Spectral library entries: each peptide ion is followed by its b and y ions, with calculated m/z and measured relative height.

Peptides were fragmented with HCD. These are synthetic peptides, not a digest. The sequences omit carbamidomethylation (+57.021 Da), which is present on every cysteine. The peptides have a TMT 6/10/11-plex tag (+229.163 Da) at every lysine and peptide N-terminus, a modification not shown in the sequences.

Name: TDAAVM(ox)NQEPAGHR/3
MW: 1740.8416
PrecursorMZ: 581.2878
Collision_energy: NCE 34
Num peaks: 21
175.1190 10 y1
269.1483 20 y5²⁺
312.1779 3 y2
369.1993 7 y3
397.6988 1 y7²⁺
440.2365 6 y4
446.2448 5 b2
454.7203 2 y8²⁺
517.2819 14 b3
528.2380 6 y9²⁺
537.2892 100 y5
577.7722 2 y10²⁺
588.3190 63 b4
666.3318 24 y6
687.3875 61 b5
794.3904 7 y7
834.4229 13 b6
908.4333 12 y8
948.4658 3 b7
1055.4688 2 y9
1205.5670 2 b9

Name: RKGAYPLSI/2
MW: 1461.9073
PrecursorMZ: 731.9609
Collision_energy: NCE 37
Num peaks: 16
132.1019 8 y1
219.1339 27 y2
332.2180 4 y3
386.2713 15 b1
429.2708 29 y4
436.2975 32 b4²⁺
517.8292 84 b5²⁺
566.3556 100 b6²⁺
592.3341 6 y5
622.8976 95 b7²⁺
666.4136 65 b8²⁺
800.5507 4 b3
871.5878 8 b4
1034.6511 24 b5
1077.6505 5 y8
1244.7880 3 b7

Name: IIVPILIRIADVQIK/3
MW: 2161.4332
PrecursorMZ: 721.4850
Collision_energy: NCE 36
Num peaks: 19
343.2543 35 b1
376.2757 30 y1
456.3383 28 b2
489.3598 19 y2
555.4067 35 b3
574.4100 9 b8²⁺
617.4184 14 y3
716.4868 62 y4
723.9841 100 b11²⁺
765.5436 14 b5
804.5241 48 y12²⁺
831.5137 9 y5
837.5476 8 b13²⁺
854.0583 24 y13²⁺
878.6276 14 b6
894.0897 8 b14²⁺
902.5508 9 y6
910.6003 39 y14²⁺
1015.6349 10 y7

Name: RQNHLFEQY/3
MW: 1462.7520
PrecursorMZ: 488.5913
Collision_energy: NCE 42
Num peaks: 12
182.0812 23 y1
257.6686 2 b2²⁺
314.6901 19 b3²⁺
383.2195 100 b4²⁺
386.2713 4 b1
439.7615 46 b5²⁺
513.2957 14 b6²⁺
514.3299 3 b2
577.8170 7 b7²⁺
628.3728 23 b3
765.4318 26 b4
878.5158 3 b5

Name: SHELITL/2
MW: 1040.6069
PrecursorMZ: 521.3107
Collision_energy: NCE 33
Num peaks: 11
132.1019 5 y1
233.1496 31 y2
317.2022 1 b1
346.2336 1 y3
348.6975 100 b4²⁺
405.2396 18 b5²⁺
454.2611 9 b2
455.7634 11 b6²⁺
583.3038 38 b3
696.3878 44 b4
809.4719 14 b5